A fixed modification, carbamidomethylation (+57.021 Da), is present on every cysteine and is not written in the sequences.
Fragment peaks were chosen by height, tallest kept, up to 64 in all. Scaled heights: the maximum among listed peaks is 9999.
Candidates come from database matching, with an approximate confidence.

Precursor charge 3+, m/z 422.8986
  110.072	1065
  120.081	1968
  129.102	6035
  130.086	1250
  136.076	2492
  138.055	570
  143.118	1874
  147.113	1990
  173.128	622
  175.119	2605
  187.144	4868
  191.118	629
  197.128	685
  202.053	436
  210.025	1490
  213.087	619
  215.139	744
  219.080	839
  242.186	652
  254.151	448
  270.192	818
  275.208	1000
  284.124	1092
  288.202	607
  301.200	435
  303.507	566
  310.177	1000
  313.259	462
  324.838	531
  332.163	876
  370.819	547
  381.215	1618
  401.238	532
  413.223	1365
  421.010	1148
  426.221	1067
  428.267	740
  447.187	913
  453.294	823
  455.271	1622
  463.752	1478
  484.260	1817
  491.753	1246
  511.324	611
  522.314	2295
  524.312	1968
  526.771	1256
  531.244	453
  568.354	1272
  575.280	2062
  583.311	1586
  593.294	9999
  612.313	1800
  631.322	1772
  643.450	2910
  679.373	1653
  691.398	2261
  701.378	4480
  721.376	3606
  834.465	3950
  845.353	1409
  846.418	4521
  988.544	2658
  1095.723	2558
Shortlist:
  TLAM[Oxidation]IKPDAYK (prob. 99%)
Modified residues: oxidation on M4
Chemical formula: C57H95N13O17S
Precursor mass error: +3.9 ppm
Backbone bonds with an ion: 8 of 10
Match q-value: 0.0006
Protein match: Nucleoside diphosphate kinase (CHLRE_12g558700v5, A8JGW5)
Taxon: Chlamydomonas reinhardtii
Fragment matches:
  110.072	1065 n/a
  120.081	1968 n/a
  129.102	6035 y1-H2O
  130.086	1250 y1-NH3
  136.076	2492 immonium Y
  138.055	570 n/a
  143.118	1874 n/a
  147.113	1990 y1
  173.128	622 n/a
  175.119	2605 n/a
  187.144	4868 a2
  191.118	629 n/a
  197.128	685 b2-H2O
  202.053	436 n/a
  210.025	1490 n/a
  213.087	619 n/a
  215.139	744 b2
  219.080	839 n/a
  242.186	652 n/a
  254.151	448 n/a
  270.192	818 n/a
  275.208	1000 n/a
  284.124	1092 int(PDA)
  288.202	607 n/a
  301.200	435 n/a
  303.507	566 n/a
  310.177	1000 y2
  313.259	462 n/a
  324.838	531 n/a
  332.163	876 int(LAM[Oxidation])
  370.819	547 n/a
  381.215	1618 y3
  401.238	532 n/a
  413.223	1365 n/a
  421.010	1148 n/a
  426.221	1067 n/a
  428.267	740 n/a
  447.187	913 int(PDAY)
  453.294	823 n/a
  455.271	1622 n/a
  463.752	1478 n/a
  484.260	1817 n/a
  491.753	1246 n/a
  511.324	611 n/a
  522.314	2295 n/a
  524.312	1968 n/a
  526.771	1256 y9++
  531.244	453 n/a
  568.354	1272 n/a
  575.280	2062 y5-H2O
  583.311	1586 y10++
  593.294	9999 y5
  612.313	1800 n/a
  631.322	1772 n/a
  643.450	2910 n/a
  679.373	1653 n/a
  691.398	2261 n/a
  701.378	4480 n/a
  721.376	3606 y6
  834.465	3950 y7
  845.353	1409 n/a
  846.418	4521 n/a
  988.544	2658 y9-CH4SO
  1095.723	2558 n/a

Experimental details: This one is from Chlamydomonas reinhardtii. Sample details: material: cells, membrane-enriched pellet; treatment: control (UV-B blocked); time: 16 h; medium: High Salt Medium. enzyme=trypsin. The mass spectrometer used for acquisition was Q Exactive HF.